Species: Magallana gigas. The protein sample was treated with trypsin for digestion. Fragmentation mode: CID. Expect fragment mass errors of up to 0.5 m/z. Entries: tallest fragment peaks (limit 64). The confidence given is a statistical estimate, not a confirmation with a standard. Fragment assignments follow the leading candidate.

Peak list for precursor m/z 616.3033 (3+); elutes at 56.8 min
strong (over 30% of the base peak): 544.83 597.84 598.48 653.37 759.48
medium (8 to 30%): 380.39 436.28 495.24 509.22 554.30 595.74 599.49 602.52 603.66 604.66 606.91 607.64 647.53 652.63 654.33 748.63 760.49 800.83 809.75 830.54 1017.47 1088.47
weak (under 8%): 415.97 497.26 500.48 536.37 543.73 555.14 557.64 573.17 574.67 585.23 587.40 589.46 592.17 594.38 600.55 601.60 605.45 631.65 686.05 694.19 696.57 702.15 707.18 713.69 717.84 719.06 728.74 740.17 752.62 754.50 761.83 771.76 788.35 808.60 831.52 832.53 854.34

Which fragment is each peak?
380.39 (y6++), 497.26 (y8++), 509.22 (b9++), 544.83 (b10++), 554.30 (b5 or y9++), 597.84 (y10++), 647.53 (y11++), 653.37 (b6), 654.33 (b6 M+1), 759.48 (y6), 760.49 (y6 M+1), 809.75 (y14++), 830.54 (y7), 831.52 (y7 M+1), 854.34 (b8), 1017.47 (b9), 1088.47 (b10)

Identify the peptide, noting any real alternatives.
1. NDPQVVSNYAPWTVEK [0.99]

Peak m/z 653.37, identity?
m/z: 653.37 | Ion: b6 | Description: the first 6 residues (NDPQVV), charge 1+